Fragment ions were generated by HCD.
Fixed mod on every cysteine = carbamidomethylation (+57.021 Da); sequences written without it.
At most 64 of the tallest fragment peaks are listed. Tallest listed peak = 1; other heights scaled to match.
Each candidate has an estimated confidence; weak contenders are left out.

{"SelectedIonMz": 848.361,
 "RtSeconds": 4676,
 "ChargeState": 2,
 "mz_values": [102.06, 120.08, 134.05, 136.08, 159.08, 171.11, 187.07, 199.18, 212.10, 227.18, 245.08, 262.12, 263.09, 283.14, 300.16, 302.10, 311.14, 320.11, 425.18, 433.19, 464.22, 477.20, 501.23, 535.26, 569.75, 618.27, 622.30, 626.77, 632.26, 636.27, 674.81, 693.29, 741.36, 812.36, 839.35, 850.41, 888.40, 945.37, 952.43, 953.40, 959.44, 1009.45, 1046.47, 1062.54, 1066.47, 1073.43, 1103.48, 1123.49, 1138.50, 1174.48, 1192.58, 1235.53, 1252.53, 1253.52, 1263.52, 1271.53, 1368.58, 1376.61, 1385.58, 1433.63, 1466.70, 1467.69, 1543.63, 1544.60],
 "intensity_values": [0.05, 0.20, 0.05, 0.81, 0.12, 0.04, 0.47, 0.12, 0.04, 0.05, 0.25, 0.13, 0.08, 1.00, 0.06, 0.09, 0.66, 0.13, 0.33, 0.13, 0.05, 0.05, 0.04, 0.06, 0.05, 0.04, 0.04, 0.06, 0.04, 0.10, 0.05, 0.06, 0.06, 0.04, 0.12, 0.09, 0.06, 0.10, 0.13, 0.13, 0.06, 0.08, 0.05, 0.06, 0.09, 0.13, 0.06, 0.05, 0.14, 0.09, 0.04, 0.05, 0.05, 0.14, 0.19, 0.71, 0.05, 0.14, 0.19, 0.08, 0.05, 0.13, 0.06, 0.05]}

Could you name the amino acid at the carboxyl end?
D = aspartate.

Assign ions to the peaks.
y1 +D: 134.05
y2 +E: 263.09
y3 +G: 320.11
y4 +I: 433.19
y9: 945.37
y11 +GA: 1073.43
y12 +T: 1174.48
y13 +P: 1271.53
y13(2+): 636.27
y14 +N: 1385.58
y14(2+): 693.29
b2 +YF: 311.14
b3 +N: 425.18
b8: 888.40
b9 +A: 959.44
b10 +S: 1046.47
b11 +G: 1103.48
b12 +C: 1263.52
b12(2+): 632.26
b13 +I: 1376.61
b14 +G: 1433.63
y2-18: 245.08
y3-18: 302.10
y13-18: 1253.52
a2: 283.14
a12: 1235.53
precursor-18(2+): 839.35
internal TG: 159.08
internal IG: 171.11
internal GE: 187.07
internal NP: 212.10
internal FN: 262.12
internal IGE: 300.16
internal PTGAH: 464.22
internal PTGAHA: 535.26
immonium E: 102.06
immonium F: 120.08
immonium Y: 136.08

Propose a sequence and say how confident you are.
YFNPTGAHASGCIGED, almost certain

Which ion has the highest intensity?
Peak at m/z 283.14, assigned a2: the first 2 residues (YF), charge 1+, minus CO.